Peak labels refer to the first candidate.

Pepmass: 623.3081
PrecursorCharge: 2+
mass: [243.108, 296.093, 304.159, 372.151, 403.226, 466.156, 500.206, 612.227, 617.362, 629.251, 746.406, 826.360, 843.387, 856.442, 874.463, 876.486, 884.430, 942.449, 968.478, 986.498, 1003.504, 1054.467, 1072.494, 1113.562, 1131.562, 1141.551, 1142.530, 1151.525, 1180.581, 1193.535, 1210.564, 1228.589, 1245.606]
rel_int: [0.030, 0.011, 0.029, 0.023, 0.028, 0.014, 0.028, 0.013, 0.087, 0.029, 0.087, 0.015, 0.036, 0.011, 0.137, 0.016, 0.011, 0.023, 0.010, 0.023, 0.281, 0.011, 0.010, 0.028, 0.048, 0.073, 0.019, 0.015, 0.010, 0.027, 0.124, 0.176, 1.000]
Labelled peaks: 304.159 -> y2 +ER; 403.226 -> y3 +V; 617.362 -> y4 +K(hib); 746.406 -> y5 +E; 874.463 -> y6 +Q; 1003.504 -> y7 +E; 1131.562 -> y8 +Q; 243.108 -> b2 +NQ; 372.151 -> b3 +E; 500.206 -> b4 +Q; 629.251 -> b5 +E; 843.387 -> b6 +K(hib); 942.449 -> b7 +V; 856.442 -> y6-H2O; 1113.562 -> y8-H2O; 612.227 -> b5-NH3; 826.360 -> b6-NH3; 1054.467 -> b8-NH3; 1245.606 -> prec
Call: NQEQEK(hib)VER (prob. 90%)
Modifications: hydroxyisobutyrylation on K6
Chemical formula: C50H84N16O21
Share of listed intensity explained: 78%
Bonds covered: 7 of 8
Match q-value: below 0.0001
Organism: Mus musculus
Precursor neutral mass: 1244.602 Da
Residues the ladder does not order: E8-R9

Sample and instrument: Material from Mus musculus was analysed. Experimental condition: material: kidney. Proteins were proteolysed with trypsin. Acquisition instrument: timsTOF Pro. Fragments with a clear isotope pattern were recalculated as singly charged ions.